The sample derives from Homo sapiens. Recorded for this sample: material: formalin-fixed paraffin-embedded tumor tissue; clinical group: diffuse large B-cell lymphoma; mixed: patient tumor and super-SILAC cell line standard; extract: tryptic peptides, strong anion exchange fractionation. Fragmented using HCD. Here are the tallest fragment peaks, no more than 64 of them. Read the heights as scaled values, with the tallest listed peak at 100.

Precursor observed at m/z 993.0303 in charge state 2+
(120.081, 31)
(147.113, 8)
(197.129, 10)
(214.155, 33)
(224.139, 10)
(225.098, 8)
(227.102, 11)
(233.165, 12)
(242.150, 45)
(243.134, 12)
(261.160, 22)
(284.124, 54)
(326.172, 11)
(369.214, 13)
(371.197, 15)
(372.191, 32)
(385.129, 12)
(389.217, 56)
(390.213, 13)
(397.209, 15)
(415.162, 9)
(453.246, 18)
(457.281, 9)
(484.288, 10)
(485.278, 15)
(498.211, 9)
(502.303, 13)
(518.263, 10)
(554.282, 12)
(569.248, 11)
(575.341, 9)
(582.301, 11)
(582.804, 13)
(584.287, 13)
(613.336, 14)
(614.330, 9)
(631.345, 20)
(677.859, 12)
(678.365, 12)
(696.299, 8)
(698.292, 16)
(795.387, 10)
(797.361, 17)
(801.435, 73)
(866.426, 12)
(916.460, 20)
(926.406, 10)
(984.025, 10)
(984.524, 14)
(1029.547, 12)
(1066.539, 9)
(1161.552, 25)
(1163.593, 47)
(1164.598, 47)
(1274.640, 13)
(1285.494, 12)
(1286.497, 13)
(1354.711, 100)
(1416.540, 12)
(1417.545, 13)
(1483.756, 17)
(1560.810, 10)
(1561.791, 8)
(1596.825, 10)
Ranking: {"QLFLEPEVLDPESVELK": 0.99}
Molecular formula: C91H145N19O30
Matched intensity: 55%
From protein: Flap endonuclease 1 (FEN1, P39748)
Organism: Homo sapiens
Neutral mass: 1984.046 Da
Order taken from the database: Q1-L2, P6-V8, P11-E12, S13-V14, E15-L16
Peaks accounted for: 1354.71: y12, 801.44: y7, 389.22: b3, 242.15: b2, 214.16: a2, 372.19: b3-17, 120.08: Imm-F, 261.16: internal LF, 916.46: y8, 631.35: b5, 1483.76: y13, 485.28: b4-17, 613.34: b5-18, 984.52: precursor-17(2+), 502.30: b4, 1029.55: y9, 678.37: y12(2+) M+1, 233.17: internal LF-28, 554.28: internal PEVLD, 677.86: y12(2+), 243.13: internal LE, 227.10: internal EP, 326.17: internal PEV, 984.03: precursor-18(2+), 484.29: b4-18, 1596.83: b14, 224.14: b2-18, 575.34: y5, 147.11: y1